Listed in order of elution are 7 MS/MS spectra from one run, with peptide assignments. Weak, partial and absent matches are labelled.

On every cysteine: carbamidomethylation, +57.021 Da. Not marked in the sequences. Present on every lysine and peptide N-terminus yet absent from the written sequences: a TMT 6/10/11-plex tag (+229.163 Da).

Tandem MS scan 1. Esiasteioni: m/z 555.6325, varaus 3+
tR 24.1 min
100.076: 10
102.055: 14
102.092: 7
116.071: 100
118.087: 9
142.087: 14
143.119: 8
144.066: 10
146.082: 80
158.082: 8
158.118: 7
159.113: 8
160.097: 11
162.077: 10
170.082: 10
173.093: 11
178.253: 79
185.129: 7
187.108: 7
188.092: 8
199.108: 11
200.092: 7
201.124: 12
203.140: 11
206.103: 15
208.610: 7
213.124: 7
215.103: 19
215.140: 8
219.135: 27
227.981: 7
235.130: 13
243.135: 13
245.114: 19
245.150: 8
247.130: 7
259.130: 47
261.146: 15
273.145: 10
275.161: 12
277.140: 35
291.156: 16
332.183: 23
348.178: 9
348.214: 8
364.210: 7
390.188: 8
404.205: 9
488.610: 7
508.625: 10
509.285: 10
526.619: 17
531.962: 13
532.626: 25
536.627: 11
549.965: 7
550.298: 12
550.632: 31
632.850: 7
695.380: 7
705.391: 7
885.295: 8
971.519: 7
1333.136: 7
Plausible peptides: no reliable match

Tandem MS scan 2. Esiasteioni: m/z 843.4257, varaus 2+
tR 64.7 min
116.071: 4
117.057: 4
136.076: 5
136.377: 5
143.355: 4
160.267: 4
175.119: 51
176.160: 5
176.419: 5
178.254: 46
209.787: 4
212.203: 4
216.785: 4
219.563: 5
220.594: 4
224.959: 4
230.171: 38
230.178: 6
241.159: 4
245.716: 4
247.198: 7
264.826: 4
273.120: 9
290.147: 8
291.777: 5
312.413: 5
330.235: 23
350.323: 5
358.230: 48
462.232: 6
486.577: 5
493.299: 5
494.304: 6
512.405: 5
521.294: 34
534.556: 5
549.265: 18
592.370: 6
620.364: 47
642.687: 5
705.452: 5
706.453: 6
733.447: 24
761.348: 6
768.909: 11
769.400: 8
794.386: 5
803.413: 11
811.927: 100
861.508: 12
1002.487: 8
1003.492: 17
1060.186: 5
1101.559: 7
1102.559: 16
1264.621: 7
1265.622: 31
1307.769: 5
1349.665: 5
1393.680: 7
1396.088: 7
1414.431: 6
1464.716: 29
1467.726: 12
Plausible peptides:
  QYVIQM(+15.99)ESATDR (firm, 99%)
Calculated mass: 1684.8293 Da
Precursor error: +4.5 ppm
Explained peaks:
y1 +R	175.119
y2 +D	290.147
y4 +AT	462.232
y5 +S	549.265
b1 +Q	358.230
b2 +Y	521.294
b3 +V	620.364
b4 +I	733.447
b5 +Q	861.508
y2-NH3	273.120
y7-CH4SO	761.348
y9-CH4SO	1002.487
y10-CH4SO	1101.559
y11-CH4SO	1264.621
a1	330.235
a2	493.299
a3	592.370
a4	705.452
immonium Y	136.076
intact tag	230.171

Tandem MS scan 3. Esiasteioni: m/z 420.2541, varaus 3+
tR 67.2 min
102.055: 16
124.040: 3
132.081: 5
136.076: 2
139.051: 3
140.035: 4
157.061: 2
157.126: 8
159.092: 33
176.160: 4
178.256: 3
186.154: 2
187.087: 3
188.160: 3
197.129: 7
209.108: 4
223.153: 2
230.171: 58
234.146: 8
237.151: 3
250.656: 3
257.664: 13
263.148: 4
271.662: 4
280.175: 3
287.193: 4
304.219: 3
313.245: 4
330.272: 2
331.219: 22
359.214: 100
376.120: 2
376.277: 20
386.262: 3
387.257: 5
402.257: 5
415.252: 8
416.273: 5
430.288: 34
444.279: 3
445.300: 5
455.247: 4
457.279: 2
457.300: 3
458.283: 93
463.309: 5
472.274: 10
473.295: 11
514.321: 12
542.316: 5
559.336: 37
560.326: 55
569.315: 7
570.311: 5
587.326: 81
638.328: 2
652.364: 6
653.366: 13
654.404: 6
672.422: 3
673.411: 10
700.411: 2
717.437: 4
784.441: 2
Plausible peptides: no confident match

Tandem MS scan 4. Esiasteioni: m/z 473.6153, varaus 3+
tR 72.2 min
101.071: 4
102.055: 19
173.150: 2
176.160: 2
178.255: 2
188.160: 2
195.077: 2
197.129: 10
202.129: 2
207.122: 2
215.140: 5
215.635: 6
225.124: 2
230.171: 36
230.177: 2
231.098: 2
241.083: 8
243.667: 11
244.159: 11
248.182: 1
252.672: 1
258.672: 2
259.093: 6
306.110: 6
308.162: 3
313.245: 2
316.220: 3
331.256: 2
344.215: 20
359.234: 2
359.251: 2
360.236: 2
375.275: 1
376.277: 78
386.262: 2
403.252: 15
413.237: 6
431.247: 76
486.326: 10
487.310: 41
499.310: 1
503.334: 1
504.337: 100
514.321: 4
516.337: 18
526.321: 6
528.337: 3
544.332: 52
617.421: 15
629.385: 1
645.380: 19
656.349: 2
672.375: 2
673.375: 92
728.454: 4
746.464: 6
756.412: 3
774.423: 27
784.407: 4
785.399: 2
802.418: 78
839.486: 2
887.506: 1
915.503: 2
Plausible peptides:
  NSLEEIQK (firm, 98%)
Calculated mass: 1417.8182 Da
Precursor error: +4.1 ppm
Explained peaks:
y1 +K	376.277
y2 +Q	504.337
y2++	252.672
y3 +I	617.421
y4 +E	746.464
b1 +N	344.215
b2 +S	431.247
b3 +L	544.332
b4 +E	673.375
b5 +E	802.418
b6 +I	915.503
y1-NH3	359.251
y2-H2O	486.326
y2-NH3	487.310
y2-NH3++	244.159
y4-H2O	728.454
b2-H2O	413.237
b3-H2O	526.321
b4-NH3	656.349
b5-H2O	784.407
b5-NH3	785.399
a1	316.220
a2	403.252
a3	516.337
a4	645.380
a5	774.423
a6	887.506
int. EE-CO	231.098
int. EE-H2O	241.083
int. EE	259.093
immonium Q	101.071
immonium E	102.055
intact tag	230.171

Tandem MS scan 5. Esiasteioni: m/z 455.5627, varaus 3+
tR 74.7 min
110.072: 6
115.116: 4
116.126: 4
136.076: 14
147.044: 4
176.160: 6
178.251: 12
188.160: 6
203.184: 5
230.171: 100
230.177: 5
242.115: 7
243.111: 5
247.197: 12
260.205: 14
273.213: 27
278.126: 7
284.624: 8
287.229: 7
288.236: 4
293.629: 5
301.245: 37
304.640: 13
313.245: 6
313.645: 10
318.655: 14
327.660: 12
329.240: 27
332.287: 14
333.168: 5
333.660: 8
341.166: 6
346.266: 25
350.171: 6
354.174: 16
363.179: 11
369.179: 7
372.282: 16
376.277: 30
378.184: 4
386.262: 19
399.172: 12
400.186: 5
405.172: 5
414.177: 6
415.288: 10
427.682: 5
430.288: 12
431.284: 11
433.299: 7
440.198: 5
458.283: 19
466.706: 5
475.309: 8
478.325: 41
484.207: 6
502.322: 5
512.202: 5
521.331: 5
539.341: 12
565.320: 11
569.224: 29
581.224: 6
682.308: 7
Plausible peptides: unidentified

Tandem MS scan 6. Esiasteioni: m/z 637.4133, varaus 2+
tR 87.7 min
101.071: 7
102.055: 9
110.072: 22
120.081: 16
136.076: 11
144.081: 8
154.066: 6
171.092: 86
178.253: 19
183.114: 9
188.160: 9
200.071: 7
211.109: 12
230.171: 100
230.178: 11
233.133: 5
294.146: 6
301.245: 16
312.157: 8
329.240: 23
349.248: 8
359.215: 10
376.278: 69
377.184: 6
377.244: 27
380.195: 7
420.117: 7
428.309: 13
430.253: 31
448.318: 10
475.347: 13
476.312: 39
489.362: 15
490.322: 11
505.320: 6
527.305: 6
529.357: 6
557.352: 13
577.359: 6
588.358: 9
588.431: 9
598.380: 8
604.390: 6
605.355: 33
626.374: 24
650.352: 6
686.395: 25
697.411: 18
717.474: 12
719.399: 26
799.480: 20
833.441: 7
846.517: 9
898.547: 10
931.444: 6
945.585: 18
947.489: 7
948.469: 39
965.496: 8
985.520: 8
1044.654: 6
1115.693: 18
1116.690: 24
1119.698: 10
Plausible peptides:
  VVEELVK (good, 90%)
Calculated mass: 1272.8059 Da
Precursor error: +4.8 ppm
Explained peaks:
y1 +K	376.278
y2 +V	475.347
y3 +L	588.431
y4 +E	717.474
y5 +E	846.517
y6 +V	945.585
b1 +V	329.240
b2 +V	428.309
b3 +E	557.352
b4 +E	686.395
b5 +L	799.480
b6 +V	898.547
a1	301.245
a3	529.357
immonium E	102.055
intact tag	230.171

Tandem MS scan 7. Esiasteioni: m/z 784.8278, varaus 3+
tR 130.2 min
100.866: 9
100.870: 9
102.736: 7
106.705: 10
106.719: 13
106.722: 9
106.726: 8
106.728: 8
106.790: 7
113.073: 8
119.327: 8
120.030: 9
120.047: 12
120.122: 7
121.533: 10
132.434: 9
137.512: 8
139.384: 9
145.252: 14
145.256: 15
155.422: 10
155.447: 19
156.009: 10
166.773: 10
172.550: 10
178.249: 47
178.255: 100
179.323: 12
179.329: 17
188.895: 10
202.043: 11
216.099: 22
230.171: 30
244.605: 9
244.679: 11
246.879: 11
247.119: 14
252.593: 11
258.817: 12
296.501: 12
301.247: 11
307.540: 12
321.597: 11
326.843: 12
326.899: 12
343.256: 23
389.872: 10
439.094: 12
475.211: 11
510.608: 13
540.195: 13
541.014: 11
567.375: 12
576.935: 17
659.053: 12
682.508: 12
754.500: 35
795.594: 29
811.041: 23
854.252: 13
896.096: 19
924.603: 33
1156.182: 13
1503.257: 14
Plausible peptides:
  LLILLKPEEILGGISQSA (fair, 75%)
Explained peaks:
b1 +L	343.256
b4 +LIL	682.508
b5 +L	795.594
b6++ +K	576.935
b9++ +PEE	754.500
b10++ +I	811.041
b12++ +LG	896.096
b13++ +G	924.603
intact tag	230.171

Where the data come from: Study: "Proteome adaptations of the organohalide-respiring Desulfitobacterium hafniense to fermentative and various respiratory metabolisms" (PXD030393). The sample was taken from Desulfitobacterium hafniense DCB-2. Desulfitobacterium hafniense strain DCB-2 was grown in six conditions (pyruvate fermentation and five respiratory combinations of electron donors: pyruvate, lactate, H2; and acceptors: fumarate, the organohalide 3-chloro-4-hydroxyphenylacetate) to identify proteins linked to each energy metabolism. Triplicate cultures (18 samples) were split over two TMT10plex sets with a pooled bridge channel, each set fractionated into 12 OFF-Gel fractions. Recorded for this sample: strain: DCB-2; material: cells; extract: OFF-Gel peptide fraction; fraction: 02. The digestion used trypsin. MS/MS on Orbitrap Fusion Lumos, fragmentation by HCD.